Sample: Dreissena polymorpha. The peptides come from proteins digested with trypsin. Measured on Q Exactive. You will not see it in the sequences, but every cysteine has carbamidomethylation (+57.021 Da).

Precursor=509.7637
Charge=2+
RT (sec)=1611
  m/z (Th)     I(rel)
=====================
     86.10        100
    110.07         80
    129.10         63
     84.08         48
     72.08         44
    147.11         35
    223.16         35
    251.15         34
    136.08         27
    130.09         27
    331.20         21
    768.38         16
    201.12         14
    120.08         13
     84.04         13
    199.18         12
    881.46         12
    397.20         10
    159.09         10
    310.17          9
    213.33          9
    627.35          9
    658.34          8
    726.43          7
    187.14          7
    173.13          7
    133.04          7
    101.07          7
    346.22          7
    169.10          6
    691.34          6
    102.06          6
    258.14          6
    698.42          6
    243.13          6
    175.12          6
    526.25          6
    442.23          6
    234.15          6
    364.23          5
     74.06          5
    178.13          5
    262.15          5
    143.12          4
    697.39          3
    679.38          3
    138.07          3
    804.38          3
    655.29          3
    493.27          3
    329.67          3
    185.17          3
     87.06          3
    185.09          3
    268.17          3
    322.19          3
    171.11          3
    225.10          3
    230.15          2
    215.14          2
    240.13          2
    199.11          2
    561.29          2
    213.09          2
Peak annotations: [(84.04, "immonium E-H2O"), (84.08, "immonium K-NH3"), (86.10, "immonium L/I"), (102.06, "immonium E"), (110.07, "immonium H"), (129.10, "y1-H2O"), (130.09, "y1-NH3"), (136.08, "immonium Y"), (147.11, "y1"), (215.14, "LE-CO internal"), (223.16, "a2"), (243.13, "LE internal"), (251.15, "b2"), (310.17, "y2"), (346.22, "b3-H2O"), (364.23, "b3"), (397.20, "y3"), (493.27, "b4"), (526.25, "y4"), (655.29, "y5"), (691.34, "b6-H2O"), (768.38, "y6"), (881.46, "y7")]
Assignment: HLLEESYK (confident)
Modified residues: none; Chemical formula: C46H71N11O15; Monoisotopic mass: 1017.5131 Da; Explained intensity: 67%; Cleavages seen: 7 of 7; Observed mass: 1017.513 Da; Order not fixed by the main ion series: none